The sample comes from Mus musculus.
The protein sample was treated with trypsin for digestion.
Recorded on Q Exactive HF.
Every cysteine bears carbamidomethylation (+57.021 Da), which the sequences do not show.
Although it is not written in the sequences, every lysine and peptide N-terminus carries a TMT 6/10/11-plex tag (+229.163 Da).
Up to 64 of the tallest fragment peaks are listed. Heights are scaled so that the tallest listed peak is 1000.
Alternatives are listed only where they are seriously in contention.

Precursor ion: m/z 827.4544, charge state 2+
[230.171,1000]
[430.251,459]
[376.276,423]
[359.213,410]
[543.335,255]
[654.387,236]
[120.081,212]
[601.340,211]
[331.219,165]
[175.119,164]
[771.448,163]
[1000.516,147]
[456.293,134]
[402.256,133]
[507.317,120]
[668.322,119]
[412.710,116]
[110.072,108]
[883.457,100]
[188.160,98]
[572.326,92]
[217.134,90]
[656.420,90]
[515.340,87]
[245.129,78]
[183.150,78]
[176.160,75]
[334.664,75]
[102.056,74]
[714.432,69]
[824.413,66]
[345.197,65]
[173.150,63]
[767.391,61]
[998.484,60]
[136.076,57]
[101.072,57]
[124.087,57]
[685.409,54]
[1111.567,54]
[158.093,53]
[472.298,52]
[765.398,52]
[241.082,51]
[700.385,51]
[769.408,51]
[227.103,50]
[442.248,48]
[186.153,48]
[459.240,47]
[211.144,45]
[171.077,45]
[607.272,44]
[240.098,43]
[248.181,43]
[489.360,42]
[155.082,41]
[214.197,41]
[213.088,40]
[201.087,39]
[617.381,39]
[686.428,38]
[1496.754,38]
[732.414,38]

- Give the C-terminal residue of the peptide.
  K, that is, lysine.

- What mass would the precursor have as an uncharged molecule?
  (m/z − 1.00728) × 2 = 1652.894 Da.

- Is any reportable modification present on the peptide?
  No, none.

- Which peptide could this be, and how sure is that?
  EAILDNDFMK (prob. 99%)

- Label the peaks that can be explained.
  y1 +K at 376.276, y2 +M at 507.317, y3 +F at 654.387, y4 +D at 769.408, y5 +N at 883.457, y6 +D at 998.484, y7 +L at 1111.567, b1 +E at 359.213, b2 +A at 430.251, b3 +I at 543.335, b4 +L at 656.420, b5 +D at 771.448, b7 +ND at 1000.516, a1 at 331.219, a2 at 402.256, a3 at 515.340, immonium E at 102.056, immonium F at 120.081, tag ion at 230.171

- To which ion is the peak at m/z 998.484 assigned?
  m/z 998.484 represents y6, namely the last 6 residues (DNDFMK), charge 1+.